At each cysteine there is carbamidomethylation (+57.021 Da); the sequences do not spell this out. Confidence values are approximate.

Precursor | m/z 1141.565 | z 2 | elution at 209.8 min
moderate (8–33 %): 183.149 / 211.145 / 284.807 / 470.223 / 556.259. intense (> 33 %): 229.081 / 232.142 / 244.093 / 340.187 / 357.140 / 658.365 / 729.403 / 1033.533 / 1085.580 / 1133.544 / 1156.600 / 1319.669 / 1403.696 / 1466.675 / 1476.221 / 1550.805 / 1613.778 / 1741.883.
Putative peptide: TDPLELFM(ox)YANEIAGANAIGR 0.90
PTMs: oxidation on M8
Share of listed intensity explained: 70%
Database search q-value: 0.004
Source protein: Argininosuccinate synthase (ASSY, B5YLI4)
Measured neutral mass: 2281.115 Da
Specificity: one end was not made by the enzyme
Matched peaks: y8+ (729.403), y15+ (1613.778), PLE internal (340.187), y12+ (1156.600), y11+ (1085.580), y7+ (658.365), y13+ (1319.669), y2+ (232.142), NE internal (244.093), y19++ (1033.533), b5+ (556.259), PL internal (211.145), PL-CO internal (183.149)

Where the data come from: Log-phase biomass pooled from duplicate cultures; SDS/HEPES lysis, DTT/iodoacetamide, magnetic bead (SP3-like) cleanup, overnight trypsin digestion; reverse-phase LC-MS/MS on a Q Exactive, technical triplicate injections, spectral counting. Experimental condition: organism: Thalassiosira pseudonana; strain: CCMP1335; material: whole cells; treatment: zinc added (no cobalt); time: log phase; medium: EDTA-buffered trace metal seawater medium. Digestion: trypsin. Instrument | Q Exactive.